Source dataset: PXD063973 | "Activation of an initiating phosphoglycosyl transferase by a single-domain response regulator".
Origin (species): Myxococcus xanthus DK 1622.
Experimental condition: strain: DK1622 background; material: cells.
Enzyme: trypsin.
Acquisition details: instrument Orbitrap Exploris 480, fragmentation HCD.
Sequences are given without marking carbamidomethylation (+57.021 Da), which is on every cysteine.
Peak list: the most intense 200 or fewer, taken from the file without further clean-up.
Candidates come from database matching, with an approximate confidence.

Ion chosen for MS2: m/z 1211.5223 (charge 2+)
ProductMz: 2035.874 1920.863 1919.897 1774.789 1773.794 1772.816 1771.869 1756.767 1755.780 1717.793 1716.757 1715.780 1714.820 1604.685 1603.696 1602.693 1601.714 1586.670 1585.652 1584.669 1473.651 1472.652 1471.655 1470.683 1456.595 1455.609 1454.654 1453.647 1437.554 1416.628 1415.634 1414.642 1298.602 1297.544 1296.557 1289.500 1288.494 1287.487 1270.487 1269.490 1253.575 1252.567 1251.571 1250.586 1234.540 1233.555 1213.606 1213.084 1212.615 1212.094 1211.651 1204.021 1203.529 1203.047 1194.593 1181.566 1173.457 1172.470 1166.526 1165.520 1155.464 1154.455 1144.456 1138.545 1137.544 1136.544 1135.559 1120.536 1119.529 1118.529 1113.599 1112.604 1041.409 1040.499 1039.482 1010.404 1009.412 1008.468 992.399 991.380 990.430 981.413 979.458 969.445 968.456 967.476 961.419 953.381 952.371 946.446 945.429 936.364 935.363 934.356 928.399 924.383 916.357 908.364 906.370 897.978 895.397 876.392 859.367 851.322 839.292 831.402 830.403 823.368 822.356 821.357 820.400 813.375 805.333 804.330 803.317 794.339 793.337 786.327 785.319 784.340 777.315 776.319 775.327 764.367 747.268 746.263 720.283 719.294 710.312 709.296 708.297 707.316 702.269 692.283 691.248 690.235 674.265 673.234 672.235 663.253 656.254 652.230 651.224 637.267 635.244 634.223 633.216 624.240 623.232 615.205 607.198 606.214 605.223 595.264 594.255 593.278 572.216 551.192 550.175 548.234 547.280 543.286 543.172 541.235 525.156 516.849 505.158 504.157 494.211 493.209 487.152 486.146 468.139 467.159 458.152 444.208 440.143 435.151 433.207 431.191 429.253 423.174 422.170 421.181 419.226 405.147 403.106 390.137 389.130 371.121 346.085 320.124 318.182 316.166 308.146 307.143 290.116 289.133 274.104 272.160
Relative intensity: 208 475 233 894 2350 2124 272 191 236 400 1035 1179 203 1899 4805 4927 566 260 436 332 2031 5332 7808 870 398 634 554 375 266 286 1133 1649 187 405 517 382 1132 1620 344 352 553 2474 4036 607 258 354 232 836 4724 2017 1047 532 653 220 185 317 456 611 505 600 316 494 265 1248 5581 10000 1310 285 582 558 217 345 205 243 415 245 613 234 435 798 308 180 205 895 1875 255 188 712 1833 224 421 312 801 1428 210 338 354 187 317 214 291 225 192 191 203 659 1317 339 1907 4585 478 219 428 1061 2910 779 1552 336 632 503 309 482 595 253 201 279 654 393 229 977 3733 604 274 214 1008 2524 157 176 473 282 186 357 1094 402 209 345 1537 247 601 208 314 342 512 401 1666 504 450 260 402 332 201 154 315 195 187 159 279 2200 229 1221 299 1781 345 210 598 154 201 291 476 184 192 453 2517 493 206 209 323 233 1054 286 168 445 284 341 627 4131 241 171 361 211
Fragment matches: y2 +CK = 307.143, y3 +N = 421.181, y5 +TA = 593.278, y6 +N = 707.316, y7 +L = 820.400, y8 +F = 967.476, y10 +PA = 1135.559, y11 +D = 1250.586, y13 +GY = 1470.683, y14 +M = 1601.714, y15 +L = 1714.820, b3 +TGD = 274.104, b4 +D = 389.130, b5 +D = 504.157, b6 +F = 651.224, b9 +GLM = 952.371, b10 +G = 1009.412, b11 +Y = 1172.470, b12 +D = 1287.487, y2-H2O = 289.133, y2-NH3 = 290.116, y10-NH3 = 1118.529, y11-NH3 = 1233.555, y13-NH3 = 1453.647, y14-NH3 = 1584.669, y18-H2O 2+ = 1008.468, b4-H2O = 371.121, b5-H2O = 486.146, b6-H2O = 633.216, b7-H2O = 690.235, b8-H2O = 803.317, b9-H2O = 934.356, b10-H2O = 991.380, b11-H2O = 1154.455, b12-H2O = 1269.490, b14-H2O = 1437.554, a6 = 623.232, a9 = 924.383, internal PAF = 316.166, internal FGL = 318.182, internal DFG = 320.124, internal PAFL = 429.253, internal DPAF = 431.191, internal DFGL = 433.207, internal DDFG = 435.151, internal MGYD = 467.159, y2 isotope = 308.146, b4 isotope = 390.137, b5-H2O isotope = 487.152, b5 isotope = 505.158, a6 isotope = 624.240, b6-H2O isotope = 634.223, b6 isotope = 652.230, b9-H2O isotope = 935.363, b9-H2O 2nd isotope = 936.364, b9 isotope = 953.381, y10-NH3 isotope = 1119.529, y10-NH3 2nd isotope = 1120.536, b11-H2O isotope = 1155.464, b12-H2O isotope = 1270.487, b12 isotope = 1288.494, b12 2nd isotope = 1289.500, y13-NH3 isotope = 1454.654
What it could be:
1) TGDDDFGLMGYDPAFLNTANCK, probability 99%
Monoisotopic mass: 2421.0253 Da
Bond coverage: 16 of 21
From protein: Citrate synthase (gltA, Q1D6L0)
Observed mass: 2421.030 Da